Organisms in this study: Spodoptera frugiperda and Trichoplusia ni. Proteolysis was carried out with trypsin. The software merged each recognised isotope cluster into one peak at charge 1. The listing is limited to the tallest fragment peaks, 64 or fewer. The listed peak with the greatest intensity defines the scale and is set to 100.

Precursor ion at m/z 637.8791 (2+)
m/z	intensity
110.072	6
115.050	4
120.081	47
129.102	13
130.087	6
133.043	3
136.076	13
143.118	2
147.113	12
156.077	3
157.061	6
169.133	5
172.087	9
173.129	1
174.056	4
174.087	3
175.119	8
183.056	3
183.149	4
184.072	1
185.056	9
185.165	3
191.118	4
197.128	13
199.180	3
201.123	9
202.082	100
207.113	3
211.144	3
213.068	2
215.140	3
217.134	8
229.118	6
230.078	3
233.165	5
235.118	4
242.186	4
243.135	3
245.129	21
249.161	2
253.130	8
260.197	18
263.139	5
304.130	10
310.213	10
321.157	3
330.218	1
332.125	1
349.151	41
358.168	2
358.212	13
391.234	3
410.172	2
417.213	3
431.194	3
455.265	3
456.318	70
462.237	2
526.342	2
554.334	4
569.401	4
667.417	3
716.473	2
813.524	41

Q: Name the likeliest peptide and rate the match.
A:
#1 SNFLPFIPVLK	0.99

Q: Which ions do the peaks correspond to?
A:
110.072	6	?
115.050	4	?
120.081	47	imm. F
129.102	13	y1-H2O
130.087	6	y1-NH3
133.043	3	?
136.076	13	?
143.118	2	?
147.113	12	y1
156.077	3	?
157.061	6	?
169.133	5	int(PV-CO)
172.087	9	?
173.129	1	?
174.056	4	?
174.087	3	a2
175.119	8	?
183.056	3	?
183.149	4	int(LP-CO)
184.072	1	b2-H2O
185.056	9	b2-NH3
185.165	3	?
191.118	4	?
197.128	13	int(PV)
199.180	3	?
201.123	9	?
202.082	100	b2
207.113	3	?
211.144	3	int(LP)
213.068	2	?
215.140	3	?
217.134	8	int(PF-CO)
229.118	6	?
230.078	3	?
233.165	5	?
235.118	4	?
242.186	4	y2-H2O
243.135	3	?
245.129	21	int(PF)
249.161	2	?
253.130	8	?
260.197	18	y2
263.139	5	?
304.130	10	?
310.213	10	int(IPV)
321.157	3	a3
330.218	1	?
332.125	1	b3-NH3
349.151	41	b3
358.168	2	?
358.212	13	int(FLP)
391.234	3	?
410.172	2	?
417.213	3	?
431.194	3	?
455.265	3	int(PFIP)
456.318	70	y4
462.237	2	b4
526.342	2	?
554.334	4	int(PFIPV)
569.401	4	y5
667.417	3	int(PFIPVL)
716.473	2	y6
813.524	41	y7

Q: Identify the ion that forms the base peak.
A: Peak at m/z 202.082, assigned b2: the first 2 residues (SN), charge 1+.